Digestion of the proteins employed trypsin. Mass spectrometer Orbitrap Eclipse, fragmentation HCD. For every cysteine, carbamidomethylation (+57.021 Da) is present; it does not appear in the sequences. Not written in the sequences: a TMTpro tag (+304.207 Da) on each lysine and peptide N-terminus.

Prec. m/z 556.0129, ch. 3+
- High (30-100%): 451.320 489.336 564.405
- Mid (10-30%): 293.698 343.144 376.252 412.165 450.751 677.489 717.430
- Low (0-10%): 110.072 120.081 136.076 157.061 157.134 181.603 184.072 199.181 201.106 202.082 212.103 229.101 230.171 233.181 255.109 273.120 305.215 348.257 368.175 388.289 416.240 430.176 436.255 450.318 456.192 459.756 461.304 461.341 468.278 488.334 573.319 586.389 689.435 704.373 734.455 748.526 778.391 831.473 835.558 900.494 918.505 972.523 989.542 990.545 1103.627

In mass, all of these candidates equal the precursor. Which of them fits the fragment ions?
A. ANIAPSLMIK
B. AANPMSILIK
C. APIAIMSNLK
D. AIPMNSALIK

It's D: AIPMNSALIK.

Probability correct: 99%
Matched peaks:
451.320,y1
564.405,y2
677.489,y3
748.526,y4
835.558,y5
376.252,b1
489.336,b2
586.389,b3
717.430,b4
831.473,b5
918.505,b6
989.542,b7
900.494,b6-18
972.523,b7-17
348.257,a1
461.341,a2
689.435,a4
184.072,int NS-18
201.106,int PM-28
202.082,int NS
229.101,int PM
255.109,int NSA-18
273.120,int NSA
343.144,int PMN
430.176,int PMNS
305.215,whole tag
990.545,b7 iso1